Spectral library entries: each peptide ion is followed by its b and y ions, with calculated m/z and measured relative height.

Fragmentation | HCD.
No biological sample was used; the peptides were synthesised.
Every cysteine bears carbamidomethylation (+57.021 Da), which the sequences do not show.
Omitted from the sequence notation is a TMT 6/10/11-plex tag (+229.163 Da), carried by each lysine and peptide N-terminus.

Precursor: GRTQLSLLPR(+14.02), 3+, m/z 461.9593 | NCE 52
- (189.13, 100) y1
- (222.15, 16) b2(2+)
- (272.67, 7) b3(2+)
- (286.19, 44) y2
- (287.19, 39) b1
- (336.70, 20) b4(2+)
- (393.25, 7) b5(2+)
- (399.27, 23) y3
- (436.76, 23) b6(2+)
- (512.36, 15) y4
- (544.34, 50) b3
- (599.39, 26) y5
- (672.40, 5) b4
- (712.47, 7) y6
- (785.48, 4) b5
- (872.52, 8) b6

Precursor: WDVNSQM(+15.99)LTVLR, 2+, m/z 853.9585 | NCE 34
- (175.12, 52) y1
- (288.20, 6) y2
- (387.27, 12) y3
- (416.25, 36) b1
- (488.32, 9) y4
- (531.28, 100) b2
- (601.40, 9) y5
- (630.34, 21) b3
- (744.39, 21) b4
- (831.42, 12) b5
- (959.48, 18) b6
- (963.53, 3) y8
- (1077.57, 3) y9
- (1106.51, 3) b7
- (1176.64, 3) y10

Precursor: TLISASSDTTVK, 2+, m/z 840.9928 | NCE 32
- (331.22, 61) b1
- (376.28, 94) y1
- (444.30, 100) b2
- (475.34, 27) y2
- (557.39, 92) b3
- (576.39, 19) y3
- (644.42, 42) b4
- (677.44, 77) y4
- (715.46, 30) b5
- (792.47, 15) y5
- (802.49, 20) b6
- (879.50, 23) y6
- (889.52, 8) b7
- (966.53, 38) y7
- (1004.55, 50) b8
- (1037.57, 27) y8
- (1105.59, 10) b9
- (1124.60, 75) y9
- (1206.64, 15) b10
- (1237.68, 30) y10
- (1305.71, 14) b11
- (1350.77, 20) y11

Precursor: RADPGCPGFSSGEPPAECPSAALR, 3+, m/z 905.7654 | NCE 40
- (175.12, 18) y1
- (286.67, 32) b3(2+)
- (288.20, 2) y2
- (307.68, 1) y6(2+)
- (359.24, 3) y3
- (363.71, 1) b5(2+)
- (386.27, 10) b1
- (430.28, 2) y4
- (443.72, 8) b6(2+)
- (457.31, 3) b2
- (492.25, 3) b7(2+)
- (517.31, 4) y5
- (520.76, 17) b8(2+)
- (536.27, 12) y10(2+)
- (572.34, 100) b3
- (584.79, 21) y11(2+)
- (594.30, 8) b9(2+)
- (614.36, 31) y6
- (637.81, 7) b10(2+)
- (681.33, 3) b11(2+)
- (709.84, 7) b12(2+)
- (726.41, 5) b5
- (774.39, 31) y7
- (822.89, 1) b14(2+)
- (886.44, 7) b6
- (903.44, 19) y8
- (974.47, 21) y9
- (1040.51, 9) b8
- (1071.53, 49) y10
- (1168.58, 55) y11
- (1187.58, 2) b9
- (1297.62, 1) y12
- (1354.64, 4) y13
- (1418.67, 2) b12
- (1441.67, 2) y14
- (1528.71, 4) y15
- (1547.71, 4) b13

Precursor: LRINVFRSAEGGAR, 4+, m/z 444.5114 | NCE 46
- (152.09, 3) y3(2+)
- (175.12, 90) y1
- (180.60, 2) y4(2+)
- (245.12, 3) y5(2+)
- (246.16, 11) y2
- (250.18, 21) b2(2+)
- (303.18, 16) y3
- (306.72, 1) b3(2+)
- (343.25, 39) b1
- (360.20, 100) y4
- (363.74, 38) b4(2+)
- (376.91, 10) b7(3+)
- (402.21, 13) y8(2+)
- (405.92, 2) b8(3+)
- (413.28, 20) b5(2+)
- (472.62, 4) b10(3+)
- (475.74, 13) y9(2+)
- (486.81, 18) b6(2+)
- (489.24, 28) y5
- (491.62, 4) b11(3+)
- (499.36, 2) b2
- (510.63, 3) b12(3+)
- (525.28, 9) y10(2+)
- (560.28, 16) y6
- (564.86, 1) b7(2+)
- (582.30, 10) y11(2+)
- (612.44, 1) b3
- (638.84, 6) y12(2+)
- (647.31, 28) y7
- (726.48, 3) b4
- (765.44, 1) b12(2+)
- (825.55, 2) b5
- (972.62, 2) b6